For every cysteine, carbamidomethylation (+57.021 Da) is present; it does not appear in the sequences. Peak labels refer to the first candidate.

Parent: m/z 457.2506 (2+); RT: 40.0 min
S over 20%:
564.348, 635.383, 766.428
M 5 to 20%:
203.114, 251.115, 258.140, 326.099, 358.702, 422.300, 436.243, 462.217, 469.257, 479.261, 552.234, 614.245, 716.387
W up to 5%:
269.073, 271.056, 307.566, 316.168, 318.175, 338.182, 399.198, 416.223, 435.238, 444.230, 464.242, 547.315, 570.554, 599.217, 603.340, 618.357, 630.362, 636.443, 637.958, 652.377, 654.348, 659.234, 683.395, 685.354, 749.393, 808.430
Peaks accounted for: 316.168: internal-MAL, 338.182: y2, 547.315: y4-NH3, 564.348: y4, 618.357: y5-NH3, 635.383: y5, 749.393: y6-NH3, 766.428: y6
Sequence: FMALLYR [0.95]
PTMs: none | Formula: C44H68N10O9S | Monoisotopic mass: 912.4891 Da | Precursor mass error: -2.7 ppm | Share of listed intensity explained: 55% | Source protein: Aspartate racemase (CCNA_02113, A0A0H3C877) | Species: Caulobacter vibrioides | Peptide ends: one end was not made by the enzyme | Order taken from the database: Y6-R7

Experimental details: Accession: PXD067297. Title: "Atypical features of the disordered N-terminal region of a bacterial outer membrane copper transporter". Source organism: Caulobacter vibrioides NA1000. Sample details: strain: NA1000; medium: PYE. The proteins underwent trypsin digestion. Run on timsTOF Pro.